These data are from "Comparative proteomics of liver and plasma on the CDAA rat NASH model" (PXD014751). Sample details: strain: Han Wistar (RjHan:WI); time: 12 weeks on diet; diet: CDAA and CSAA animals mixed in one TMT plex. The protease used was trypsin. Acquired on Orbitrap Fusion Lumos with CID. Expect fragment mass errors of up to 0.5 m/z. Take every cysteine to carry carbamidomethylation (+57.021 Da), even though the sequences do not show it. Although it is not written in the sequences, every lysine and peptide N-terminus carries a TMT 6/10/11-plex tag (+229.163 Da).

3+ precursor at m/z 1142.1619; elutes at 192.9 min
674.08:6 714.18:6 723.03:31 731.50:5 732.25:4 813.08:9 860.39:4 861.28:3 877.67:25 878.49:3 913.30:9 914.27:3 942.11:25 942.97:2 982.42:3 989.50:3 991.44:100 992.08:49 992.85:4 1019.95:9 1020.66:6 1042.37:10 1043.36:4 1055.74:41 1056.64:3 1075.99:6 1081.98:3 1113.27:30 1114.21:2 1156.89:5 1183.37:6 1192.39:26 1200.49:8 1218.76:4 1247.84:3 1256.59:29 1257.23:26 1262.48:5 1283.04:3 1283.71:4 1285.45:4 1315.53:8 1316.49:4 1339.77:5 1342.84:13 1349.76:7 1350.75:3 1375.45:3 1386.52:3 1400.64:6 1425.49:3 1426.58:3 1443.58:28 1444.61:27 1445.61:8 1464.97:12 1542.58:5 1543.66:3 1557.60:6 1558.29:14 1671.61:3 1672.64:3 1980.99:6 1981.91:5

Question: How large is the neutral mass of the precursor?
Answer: With 1.00728 as the proton mass, (m/z − 1.00728) × 3 = 3423.464 Da.

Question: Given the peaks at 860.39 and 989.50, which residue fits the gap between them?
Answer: The difference is 129.11, which corresponds to glutamate (E), residue mass 129.04.

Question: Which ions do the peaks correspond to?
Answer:
913.30	y8
1042.37	y9
1200.49	y11
1315.53	y12
1386.52	y13
1443.58	y14
1542.58	y15
1671.61	y16
1218.76	y20++
1283.04	y21++
1339.77	y22++
860.39	b6
989.50	b7
674.08	b8++
731.50	b9++
813.08	b10++
877.67	b11++
942.11	b12++
991.44	b13++
1019.95	b14++
1055.74	b15++
1113.27	b16++
1192.39	b18++
1256.59	b19++
1342.84	b21++
1464.97	b23++
1425.49	y14-H2O
914.27	y8 isotope
1043.36	y9 isotope
1316.49	y12 isotope
1426.58	y14-H2O isotope
1444.61	y14 isotope
1543.66	y15 isotope
1672.64	y16 isotope

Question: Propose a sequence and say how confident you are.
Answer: EDMAALEKDYEEVGADSAEGDDEGEEY (99%)

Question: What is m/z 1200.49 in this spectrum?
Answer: m/z 1200.49 is y11: the last 11 residues (SAEGDDEGEEY), charge 1+.

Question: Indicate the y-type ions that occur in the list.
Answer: y8, y9, y11, y12, y13, y14, y15, y16, y20, y21 and y22.

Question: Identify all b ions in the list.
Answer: b6, b7, b8, b9, b10, b11, b12, b13, b14, b15, b16, b18, b19, b21 and b23.